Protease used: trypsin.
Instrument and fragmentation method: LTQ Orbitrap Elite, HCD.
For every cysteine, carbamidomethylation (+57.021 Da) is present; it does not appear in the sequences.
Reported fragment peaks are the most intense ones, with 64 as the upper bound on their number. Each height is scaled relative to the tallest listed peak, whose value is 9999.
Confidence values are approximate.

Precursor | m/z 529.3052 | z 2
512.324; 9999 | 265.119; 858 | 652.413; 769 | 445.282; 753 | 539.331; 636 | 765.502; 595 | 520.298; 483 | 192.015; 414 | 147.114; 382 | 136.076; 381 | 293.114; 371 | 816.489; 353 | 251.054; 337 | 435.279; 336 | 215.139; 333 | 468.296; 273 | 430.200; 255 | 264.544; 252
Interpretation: EYILAHLAK
Est. probability: 99%
Alternative assignments: -
Modifications: none; Precursor error: -0.9 ppm; Matched intensity: 27%; Bonds covered: 5 of 8; Residues the ladder does not order: E1-Y2, H6-A8
Fragment annotation:
136.076 → Y immonium
147.114 → y1
265.119 → a2
293.114 → b2
468.296 → y4
520.298 → p-H2O++
539.331 → y5
652.413 → y6
765.502 → y7